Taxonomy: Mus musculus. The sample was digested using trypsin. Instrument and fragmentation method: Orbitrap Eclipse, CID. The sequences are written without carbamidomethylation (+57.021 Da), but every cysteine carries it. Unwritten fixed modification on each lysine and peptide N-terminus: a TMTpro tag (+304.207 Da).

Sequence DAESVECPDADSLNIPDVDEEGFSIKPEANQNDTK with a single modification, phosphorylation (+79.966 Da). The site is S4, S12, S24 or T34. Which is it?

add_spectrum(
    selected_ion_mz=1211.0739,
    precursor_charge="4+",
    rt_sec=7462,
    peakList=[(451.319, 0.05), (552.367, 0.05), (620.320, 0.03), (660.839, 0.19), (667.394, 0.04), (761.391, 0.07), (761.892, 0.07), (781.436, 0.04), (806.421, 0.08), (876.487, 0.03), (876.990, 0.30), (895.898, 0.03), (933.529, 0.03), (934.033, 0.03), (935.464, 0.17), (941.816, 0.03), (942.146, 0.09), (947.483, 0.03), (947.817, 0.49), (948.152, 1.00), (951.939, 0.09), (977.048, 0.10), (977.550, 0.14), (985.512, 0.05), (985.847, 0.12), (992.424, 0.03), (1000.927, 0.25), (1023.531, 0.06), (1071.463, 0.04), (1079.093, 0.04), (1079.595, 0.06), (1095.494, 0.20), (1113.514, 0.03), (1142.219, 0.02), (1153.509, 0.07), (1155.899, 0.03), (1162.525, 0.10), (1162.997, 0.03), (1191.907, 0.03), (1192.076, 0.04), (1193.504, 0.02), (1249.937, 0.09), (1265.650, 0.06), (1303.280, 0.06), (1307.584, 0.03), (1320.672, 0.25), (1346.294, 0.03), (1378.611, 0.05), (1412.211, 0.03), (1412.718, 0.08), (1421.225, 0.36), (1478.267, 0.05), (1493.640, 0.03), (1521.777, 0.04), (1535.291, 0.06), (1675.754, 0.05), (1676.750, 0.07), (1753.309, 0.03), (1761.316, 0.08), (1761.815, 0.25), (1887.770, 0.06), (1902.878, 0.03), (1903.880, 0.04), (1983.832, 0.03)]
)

The modification is assigned to S12: DAESVECPDADS[Phospho]LNIPDVDEEGFSIKPEANQNDTK. b5 at 806.421, b6 at 935.464 and b7 at 1095.494 will fit S12 but will not fit S4. S12 fits y20^3 at 947.817, y12^2 at 977.048 and y20^2 at 1421.225; the alternative, S24, fails to. Placement on S12 fits y10^2 at 876.990, y20^3 at 947.817 and y20^2 at 1421.225; placement on T34 does not.

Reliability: 99%
Ions assigned: 451.319 y1; 552.367 y2; 620.320 b3; 660.839 y9^2; 667.394 y3; 781.436 y4; 806.421 b5; 876.990 y10^2; 933.529 y11^2; 934.033 y11^2 M+1; 935.464 b6; 947.817 y20^3; 948.152 y20^3 M+1; 977.048 y12^2; 977.550 y12^2 M+1; 985.512 y21^3; 985.847 y21^3 M+1; 1023.531 y6; 1079.093 y14^2; 1079.595 y14^2 M+1; 1095.494 b7; 1265.650 y17^2; 1307.584 b9; 1320.672 y9; 1378.611 b10; 1412.211 y20-H2O^2; 1412.718 y20-NH3^2; 1421.225 y20^2; 1493.640 b11; 1675.754 b13-H3PO4; 1676.750 b13-H3PO4 M+1; 1761.316 b26^2; 1761.815 b26^2 M+1; 1887.770 b14; 1902.878 b15-H3PO4; 1903.880 b15-H3PO4 M+1; 1983.832 b15-NH3